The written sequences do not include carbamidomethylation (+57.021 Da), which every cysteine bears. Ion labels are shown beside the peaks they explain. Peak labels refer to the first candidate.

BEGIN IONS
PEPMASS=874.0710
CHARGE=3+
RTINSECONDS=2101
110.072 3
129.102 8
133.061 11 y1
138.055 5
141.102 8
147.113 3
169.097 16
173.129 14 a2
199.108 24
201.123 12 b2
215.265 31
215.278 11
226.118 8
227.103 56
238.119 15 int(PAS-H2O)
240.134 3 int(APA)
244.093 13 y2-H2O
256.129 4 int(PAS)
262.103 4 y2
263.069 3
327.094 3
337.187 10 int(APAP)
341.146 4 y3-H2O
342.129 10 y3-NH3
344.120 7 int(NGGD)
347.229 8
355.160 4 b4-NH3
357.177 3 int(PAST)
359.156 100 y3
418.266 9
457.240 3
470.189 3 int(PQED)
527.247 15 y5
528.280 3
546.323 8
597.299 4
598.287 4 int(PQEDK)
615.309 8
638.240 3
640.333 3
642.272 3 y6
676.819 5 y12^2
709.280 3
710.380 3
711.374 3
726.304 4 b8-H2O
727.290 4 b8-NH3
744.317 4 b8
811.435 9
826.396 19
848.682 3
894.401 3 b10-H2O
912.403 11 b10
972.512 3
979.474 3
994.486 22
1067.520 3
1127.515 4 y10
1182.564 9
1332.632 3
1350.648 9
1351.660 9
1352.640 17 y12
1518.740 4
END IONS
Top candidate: SLNGGDEAPAPASTPQEDKLDPAPEN, 90%
Formula: C109H170N30O45 | Share of listed intensity explained: 47%

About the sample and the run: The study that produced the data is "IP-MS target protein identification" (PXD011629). Digestion protease: trypsin. Method used for fragmentation: HCD.